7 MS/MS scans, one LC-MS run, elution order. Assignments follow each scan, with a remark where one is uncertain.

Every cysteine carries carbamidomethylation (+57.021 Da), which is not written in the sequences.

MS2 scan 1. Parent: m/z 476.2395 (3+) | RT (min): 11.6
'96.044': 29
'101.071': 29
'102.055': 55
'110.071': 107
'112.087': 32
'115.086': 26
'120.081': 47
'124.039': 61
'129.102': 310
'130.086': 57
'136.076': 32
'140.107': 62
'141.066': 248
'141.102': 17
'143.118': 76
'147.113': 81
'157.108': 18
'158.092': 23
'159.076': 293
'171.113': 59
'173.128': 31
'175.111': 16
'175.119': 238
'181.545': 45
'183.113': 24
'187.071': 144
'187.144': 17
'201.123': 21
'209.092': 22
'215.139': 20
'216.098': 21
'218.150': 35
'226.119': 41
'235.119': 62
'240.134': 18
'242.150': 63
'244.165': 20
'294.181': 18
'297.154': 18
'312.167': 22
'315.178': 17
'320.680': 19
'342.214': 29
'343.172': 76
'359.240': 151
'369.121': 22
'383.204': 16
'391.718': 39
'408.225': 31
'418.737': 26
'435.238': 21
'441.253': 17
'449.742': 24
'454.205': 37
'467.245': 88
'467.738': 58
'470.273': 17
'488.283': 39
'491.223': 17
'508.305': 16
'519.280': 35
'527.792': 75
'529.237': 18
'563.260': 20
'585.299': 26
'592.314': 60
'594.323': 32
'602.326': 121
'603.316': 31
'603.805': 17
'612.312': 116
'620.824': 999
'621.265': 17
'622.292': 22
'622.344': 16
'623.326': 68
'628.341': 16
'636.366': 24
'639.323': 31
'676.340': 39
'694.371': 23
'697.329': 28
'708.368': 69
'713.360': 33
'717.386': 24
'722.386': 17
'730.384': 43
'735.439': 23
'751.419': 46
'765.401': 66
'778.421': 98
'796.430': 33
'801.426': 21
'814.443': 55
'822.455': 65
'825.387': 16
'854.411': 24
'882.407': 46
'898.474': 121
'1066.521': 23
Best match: GEGERPAQNEK[+56.0262]R (confidence 0.90)
PTMs: propionylation on K11
Fragment matches: [(175.119, "y1"), (359.240, "y2"), (488.283, "y3"), (602.326, "y4"), (730.384, "y5"), (801.426, "y6"), (898.474, "y7"), (449.742, "y7^2+"), (527.792, "y8^2+"), (592.314, "y9^2+"), (620.824, "y10^2+"), (187.071, "b2"), (529.237, "b5"), (697.329, "b7"), (825.387, "b8"), (157.108, "y1-H2O"), (158.092, "y1-NH3"), (342.214, "y2-NH3"), (470.273, "y3-H2O"), (585.299, "y4-NH3"), (713.360, "y5-NH3"), (519.280, "y8-NH3^2+"), (612.312, "y10-NH3^2+"), (676.340, "y11-H2O^2+"), (159.076, "a2"), (216.098, "a3"), (297.154, "PAQ internal"), (343.172, "GER internal"), (383.204, "ERP internal"), (101.071, "imm(Q)"), (102.055, "imm(E)"), (112.087, "imm(R-NH3)")]

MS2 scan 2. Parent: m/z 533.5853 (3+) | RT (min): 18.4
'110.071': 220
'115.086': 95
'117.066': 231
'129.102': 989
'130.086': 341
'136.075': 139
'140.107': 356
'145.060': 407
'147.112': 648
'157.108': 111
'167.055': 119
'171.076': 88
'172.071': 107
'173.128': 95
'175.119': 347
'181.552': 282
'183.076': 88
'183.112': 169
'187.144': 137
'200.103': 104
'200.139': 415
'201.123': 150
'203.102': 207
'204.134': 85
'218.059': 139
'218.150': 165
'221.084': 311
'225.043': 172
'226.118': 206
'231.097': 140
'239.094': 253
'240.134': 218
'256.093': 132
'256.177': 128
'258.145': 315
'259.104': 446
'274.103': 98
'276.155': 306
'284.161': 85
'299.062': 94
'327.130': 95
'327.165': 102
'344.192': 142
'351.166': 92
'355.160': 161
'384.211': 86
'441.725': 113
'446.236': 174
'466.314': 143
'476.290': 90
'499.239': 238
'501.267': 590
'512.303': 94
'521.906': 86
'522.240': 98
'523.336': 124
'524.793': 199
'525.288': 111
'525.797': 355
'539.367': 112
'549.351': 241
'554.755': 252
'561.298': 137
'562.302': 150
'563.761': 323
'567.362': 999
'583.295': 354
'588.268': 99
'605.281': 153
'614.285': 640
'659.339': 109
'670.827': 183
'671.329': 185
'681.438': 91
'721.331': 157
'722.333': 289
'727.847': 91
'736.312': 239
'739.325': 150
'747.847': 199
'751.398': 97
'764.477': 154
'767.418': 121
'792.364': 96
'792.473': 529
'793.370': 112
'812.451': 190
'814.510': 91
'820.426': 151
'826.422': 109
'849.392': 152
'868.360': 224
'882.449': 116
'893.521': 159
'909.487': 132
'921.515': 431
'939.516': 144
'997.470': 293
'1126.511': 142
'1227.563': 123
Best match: SGNLTEDDK[+56.0262]HNNAK (confidence 0.90)
PTMs: propionylation on K9
Fragment matches: [(147.112, "y1"), (218.150, "y2"), (446.236, "y4"), (583.295, "y5"), (767.418, "y6"), (384.211, "y6^2+"), (882.449, "y7"), (441.725, "y7^2+"), (997.470, "y8"), (499.239, "y8^2+"), (1126.511, "y9"), (563.761, "y9^2+"), (1227.563, "y10"), (614.285, "y10^2+"), (670.827, "y11^2+"), (727.847, "y12^2+"), (145.060, "b2"), (259.104, "b3"), (129.102, "y1-H2O"), (130.086, "y1-NH3"), (200.139, "y2-H2O"), (201.123, "y2-NH3"), (554.755, "y9-H2O^2+"), (605.281, "y10-H2O^2+"), (747.847, "y13-NH3^2+"), (355.160, "b4-NH3"), (117.066, "a2"), (110.071, "imm(H)"), (671.329, "y11^2+ M+1")]

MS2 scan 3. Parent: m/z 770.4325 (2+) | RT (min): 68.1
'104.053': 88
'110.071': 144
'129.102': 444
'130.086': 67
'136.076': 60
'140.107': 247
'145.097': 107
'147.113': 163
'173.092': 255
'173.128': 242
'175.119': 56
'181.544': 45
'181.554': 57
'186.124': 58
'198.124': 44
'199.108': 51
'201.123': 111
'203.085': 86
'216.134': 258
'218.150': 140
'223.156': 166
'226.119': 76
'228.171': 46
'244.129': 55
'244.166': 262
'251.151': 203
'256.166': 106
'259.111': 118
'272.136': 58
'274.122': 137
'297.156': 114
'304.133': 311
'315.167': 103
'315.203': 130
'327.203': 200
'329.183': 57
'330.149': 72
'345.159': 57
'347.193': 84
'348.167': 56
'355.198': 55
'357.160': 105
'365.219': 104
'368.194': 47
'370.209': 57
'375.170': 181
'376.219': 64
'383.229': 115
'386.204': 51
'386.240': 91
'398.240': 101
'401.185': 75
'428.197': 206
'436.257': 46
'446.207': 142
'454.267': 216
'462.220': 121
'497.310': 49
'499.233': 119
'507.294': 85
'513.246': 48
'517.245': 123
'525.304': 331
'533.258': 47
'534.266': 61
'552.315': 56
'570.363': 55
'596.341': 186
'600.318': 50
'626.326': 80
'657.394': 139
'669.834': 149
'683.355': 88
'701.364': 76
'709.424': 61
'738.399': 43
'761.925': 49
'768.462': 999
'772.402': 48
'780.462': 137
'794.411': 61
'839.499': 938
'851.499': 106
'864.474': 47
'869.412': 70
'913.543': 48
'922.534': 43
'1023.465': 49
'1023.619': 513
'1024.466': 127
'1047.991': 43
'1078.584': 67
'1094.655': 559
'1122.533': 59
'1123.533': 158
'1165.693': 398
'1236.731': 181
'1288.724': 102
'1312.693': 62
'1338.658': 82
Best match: TAMAAAK[+56.0262]APTK[+56.0262]AAPK (confidence 0.90)
PTMs: propionylation on K7 and propionylation on K11
Fragment matches: [(147.113, "y1"), (244.166, "y2"), (315.203, "y3"), (386.240, "y4"), (570.363, "y5"), (768.462, "y7"), (839.499, "y8"), (1023.619, "y9"), (1094.655, "y10"), (1165.693, "y11"), (1236.731, "y12"), (173.092, "b2"), (304.133, "b3"), (375.170, "b4"), (446.207, "b5"), (517.245, "b6"), (701.364, "b7"), (772.402, "b8"), (129.102, "y1-H2O"), (130.086, "y1-NH3"), (376.219, "y7-NH3^2+"), (357.160, "b4-H2O"), (428.197, "b5-H2O"), (499.233, "b6-H2O"), (683.355, "b7-H2O"), (145.097, "a2"), (761.925, "parent-NH3^2+"), (199.108, "PT internal"), (203.085, "AM internal"), (228.171, "AK[+56.0262]-CO internal"), (256.166, "AK[+56.0262] internal"), (274.122, "AMA internal"), (327.203, "AAK[+56.0262] internal"), (345.159, "AMAA internal"), (365.219, "PTK[+56.0262]-H2O internal"), (383.229, "PTK[+56.0262] internal"), (398.240, "AAAK[+56.0262] internal"), (454.267, "K[+56.0262]APT internal"), (525.304, "PTK[+56.0262]AA internal"), (104.053, "imm(M)")]

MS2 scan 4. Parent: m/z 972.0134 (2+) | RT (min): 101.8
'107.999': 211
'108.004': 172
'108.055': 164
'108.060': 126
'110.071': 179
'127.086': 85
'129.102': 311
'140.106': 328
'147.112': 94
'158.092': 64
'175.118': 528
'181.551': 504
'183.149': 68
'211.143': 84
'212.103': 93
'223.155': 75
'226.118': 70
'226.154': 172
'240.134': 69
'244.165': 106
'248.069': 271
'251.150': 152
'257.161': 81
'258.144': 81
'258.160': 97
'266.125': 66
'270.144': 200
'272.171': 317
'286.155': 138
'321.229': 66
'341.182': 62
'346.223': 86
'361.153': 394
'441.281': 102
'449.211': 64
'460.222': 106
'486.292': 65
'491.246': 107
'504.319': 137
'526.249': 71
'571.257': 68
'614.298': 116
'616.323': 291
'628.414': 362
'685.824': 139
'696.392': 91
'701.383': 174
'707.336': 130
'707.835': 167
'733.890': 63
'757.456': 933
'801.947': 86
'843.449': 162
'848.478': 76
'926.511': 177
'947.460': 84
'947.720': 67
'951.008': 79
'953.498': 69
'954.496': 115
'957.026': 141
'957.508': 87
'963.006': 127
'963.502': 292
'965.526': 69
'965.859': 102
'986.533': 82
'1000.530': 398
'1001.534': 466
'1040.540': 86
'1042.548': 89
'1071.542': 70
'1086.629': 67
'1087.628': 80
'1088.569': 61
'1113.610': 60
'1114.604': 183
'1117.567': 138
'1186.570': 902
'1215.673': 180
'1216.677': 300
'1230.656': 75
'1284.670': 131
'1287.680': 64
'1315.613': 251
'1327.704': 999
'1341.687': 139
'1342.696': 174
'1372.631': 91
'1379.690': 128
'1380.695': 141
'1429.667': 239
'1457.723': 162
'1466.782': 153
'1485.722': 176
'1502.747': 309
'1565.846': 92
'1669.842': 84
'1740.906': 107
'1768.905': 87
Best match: SCLVRPLMNDEGLK[+56.0262]VR (confidence 0.90)
PTMs: propionylation on K14
Fragment matches: [(175.118, "y1"), (628.414, "y5"), (757.456, "y6"), (986.533, "y8"), (1117.567, "y9"), (1230.656, "y10"), (1327.704, "y11"), (848.478, "y14^2+"), (248.069, "b2"), (361.153, "b3"), (460.222, "b4"), (616.323, "b5"), (957.508, "b8"), (1071.542, "b9"), (1186.570, "b10"), (1315.613, "b11"), (1372.631, "b12"), (1485.722, "b13"), (1669.842, "b14"), (1768.905, "b15"), (158.092, "y1-NH3"), (257.161, "y2-NH3"), (441.281, "y3-NH3"), (1466.782, "y12-NH3"), (733.890, "y12-NH3^2+"), (1565.846, "y13-NH3"), (1457.723, "a13"), (1740.906, "a15"), (963.006, "parent-H2O^2+"), (963.502, "parent-NH3^2+"), (183.149, "PL-CO internal"), (211.143, "PL internal"), (571.257, "PLMND internal")]

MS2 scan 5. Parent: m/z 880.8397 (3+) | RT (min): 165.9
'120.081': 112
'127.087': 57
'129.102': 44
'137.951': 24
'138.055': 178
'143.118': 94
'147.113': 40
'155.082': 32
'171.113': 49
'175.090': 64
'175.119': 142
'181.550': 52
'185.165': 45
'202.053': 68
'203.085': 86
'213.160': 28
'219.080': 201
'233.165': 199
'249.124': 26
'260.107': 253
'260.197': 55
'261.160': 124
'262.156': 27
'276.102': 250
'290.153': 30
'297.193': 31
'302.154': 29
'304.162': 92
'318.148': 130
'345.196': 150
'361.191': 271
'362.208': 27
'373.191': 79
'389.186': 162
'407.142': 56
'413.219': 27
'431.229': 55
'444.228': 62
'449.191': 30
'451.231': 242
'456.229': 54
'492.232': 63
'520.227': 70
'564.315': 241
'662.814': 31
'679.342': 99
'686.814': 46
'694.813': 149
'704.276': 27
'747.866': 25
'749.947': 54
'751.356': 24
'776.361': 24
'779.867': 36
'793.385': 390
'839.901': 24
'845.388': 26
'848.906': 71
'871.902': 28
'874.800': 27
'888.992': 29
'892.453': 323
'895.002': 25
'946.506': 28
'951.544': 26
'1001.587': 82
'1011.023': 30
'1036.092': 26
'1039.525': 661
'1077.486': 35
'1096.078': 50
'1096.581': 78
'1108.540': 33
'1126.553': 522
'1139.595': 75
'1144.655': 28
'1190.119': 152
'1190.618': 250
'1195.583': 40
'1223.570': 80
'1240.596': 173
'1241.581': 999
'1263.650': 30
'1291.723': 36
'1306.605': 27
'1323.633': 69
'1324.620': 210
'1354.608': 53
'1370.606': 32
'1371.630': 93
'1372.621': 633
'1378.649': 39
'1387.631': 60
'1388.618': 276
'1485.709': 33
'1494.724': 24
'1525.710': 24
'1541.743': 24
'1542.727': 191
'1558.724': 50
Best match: IVENLGILTGPQLFSLNKEELKK[+56.0262] with an M+1 precursor (confidence 0.15); or IVENLGILTGPQLFSLNKEELK[+56.0262]K with an M+1 precursor (confidence 0.10); or IVENLGILTGPQLFSLNK[+56.0262]EELKK with an M+1 precursor (confidence 0.05)
Fragment matches (best match): [(1144.655, "y9"), (1291.723, "y10"), (1036.092, "y18^2+"), (213.160, "b2"), (564.315, "y9-NH3^2+"), (185.165, "a2"), (120.081, "imm(F)")]

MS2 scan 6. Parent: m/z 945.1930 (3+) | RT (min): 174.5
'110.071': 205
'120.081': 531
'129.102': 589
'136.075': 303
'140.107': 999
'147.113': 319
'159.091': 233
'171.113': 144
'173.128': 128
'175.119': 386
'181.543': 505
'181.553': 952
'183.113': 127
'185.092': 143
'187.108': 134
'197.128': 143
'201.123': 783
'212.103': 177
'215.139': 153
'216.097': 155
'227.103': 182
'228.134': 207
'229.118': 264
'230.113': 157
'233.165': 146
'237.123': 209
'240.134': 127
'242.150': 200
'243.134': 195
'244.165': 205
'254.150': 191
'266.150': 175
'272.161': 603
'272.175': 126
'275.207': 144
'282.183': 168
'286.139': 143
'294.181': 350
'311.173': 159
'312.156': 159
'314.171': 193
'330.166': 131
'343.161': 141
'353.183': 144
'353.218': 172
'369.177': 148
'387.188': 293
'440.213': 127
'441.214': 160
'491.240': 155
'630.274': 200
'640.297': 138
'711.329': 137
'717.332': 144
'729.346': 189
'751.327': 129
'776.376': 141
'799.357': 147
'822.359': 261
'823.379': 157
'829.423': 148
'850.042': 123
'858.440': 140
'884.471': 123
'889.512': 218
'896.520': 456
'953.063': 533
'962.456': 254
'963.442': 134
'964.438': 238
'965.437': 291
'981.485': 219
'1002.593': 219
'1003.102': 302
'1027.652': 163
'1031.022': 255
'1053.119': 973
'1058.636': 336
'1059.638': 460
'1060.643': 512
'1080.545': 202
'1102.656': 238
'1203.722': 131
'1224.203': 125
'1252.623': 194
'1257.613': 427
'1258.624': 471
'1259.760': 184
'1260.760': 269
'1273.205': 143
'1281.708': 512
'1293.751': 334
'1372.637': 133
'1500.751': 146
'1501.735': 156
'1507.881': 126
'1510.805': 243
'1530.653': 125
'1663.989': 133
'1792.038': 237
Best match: SK[+56.0262]DDQVTVIGAGVTLHEALAAAELLKK (confidence 0.90)
PTMs: propionylation on K2
Fragment matches: [(147.113, "y1"), (275.207, "y2"), (1027.652, "y10"), (1293.751, "y12"), (1507.881, "y14"), (1663.989, "y16"), (1792.038, "y18"), (896.520, "y18^2+"), (953.063, "y19^2+"), (1002.593, "y20^2+"), (1053.119, "y21^2+"), (1102.656, "y22^2+"), (1224.203, "y24^2+"), (1281.708, "y25^2+"), (272.161, "b2"), (387.188, "b3"), (630.274, "b5"), (729.346, "b6"), (129.102, "y1-H2O"), (1273.205, "y25-NH3^2+"), (254.150, "b2-H2O"), (369.177, "b3-H2O"), (185.092, "b3-H2O^2+"), (711.329, "b6-H2O"), (244.165, "a2"), (228.134, "AGV internal"), (242.150, "IGA internal"), (314.171, "EAL internal"), (343.161, "DQV internal"), (110.071, "imm(H)"), (1003.102, "y20^2+ M+1")]

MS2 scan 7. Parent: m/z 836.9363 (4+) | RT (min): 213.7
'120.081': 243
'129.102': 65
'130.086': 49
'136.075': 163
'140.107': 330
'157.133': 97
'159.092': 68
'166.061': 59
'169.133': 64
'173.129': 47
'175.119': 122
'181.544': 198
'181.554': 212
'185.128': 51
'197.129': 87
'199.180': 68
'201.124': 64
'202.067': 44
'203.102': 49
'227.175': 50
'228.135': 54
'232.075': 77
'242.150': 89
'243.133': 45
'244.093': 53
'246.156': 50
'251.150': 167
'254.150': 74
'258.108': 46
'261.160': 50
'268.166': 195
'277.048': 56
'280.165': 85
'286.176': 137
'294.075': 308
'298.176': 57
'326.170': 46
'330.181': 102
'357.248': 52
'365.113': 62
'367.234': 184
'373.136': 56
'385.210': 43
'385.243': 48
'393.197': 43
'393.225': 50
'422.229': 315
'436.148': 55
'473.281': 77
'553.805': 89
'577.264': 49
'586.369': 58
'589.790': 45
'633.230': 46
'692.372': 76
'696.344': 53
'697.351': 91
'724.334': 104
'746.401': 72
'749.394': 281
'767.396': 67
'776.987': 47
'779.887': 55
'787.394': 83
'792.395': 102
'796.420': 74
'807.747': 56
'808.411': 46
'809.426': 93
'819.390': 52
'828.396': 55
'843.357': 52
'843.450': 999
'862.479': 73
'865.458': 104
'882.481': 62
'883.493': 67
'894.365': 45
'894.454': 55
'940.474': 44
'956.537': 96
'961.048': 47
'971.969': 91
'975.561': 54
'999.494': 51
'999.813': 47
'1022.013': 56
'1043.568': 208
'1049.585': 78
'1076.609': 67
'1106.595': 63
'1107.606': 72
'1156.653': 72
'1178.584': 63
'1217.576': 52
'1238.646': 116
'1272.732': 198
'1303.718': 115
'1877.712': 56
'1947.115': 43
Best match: IHPVSTMVK[+56.0262]GMYGIENEVFLSLPCILNAR (confidence 0.90)
PTMs: propionylation on K9
Fragment matches: [(175.119, "y1"), (246.156, "y2"), (473.281, "y4"), (586.369, "y5"), (746.401, "y6"), (843.450, "y7"), (422.229, "y7^2+"), (956.537, "y8"), (1043.568, "y9"), (1156.653, "y10"), (1303.718, "y11"), (251.150, "b2"), (865.458, "b8"), (1049.585, "b9"), (1106.595, "b10"), (553.805, "b10^2+"), (971.969, "b17^2+"), (280.165, "SLP-H2O internal"), (298.176, "SLP internal"), (373.136, "ENE internal"), (385.210, "PVST internal"), (120.081, "imm(F)"), (136.075, "imm(Y)"), (1107.606, "b10 M+1")]

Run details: Species listed for the study: Escherichia coli and Homo sapiens. Conditions of this sample: strain: A549; material: cells; treatment: no fixation; dose: 1 mM labeling reagent; time: 30 min labeling; medium: Ham's F-12K with 10% FBS. Cleaved with trypsin. Data were collected with HCD fragmentation on Orbitrap Eclipse.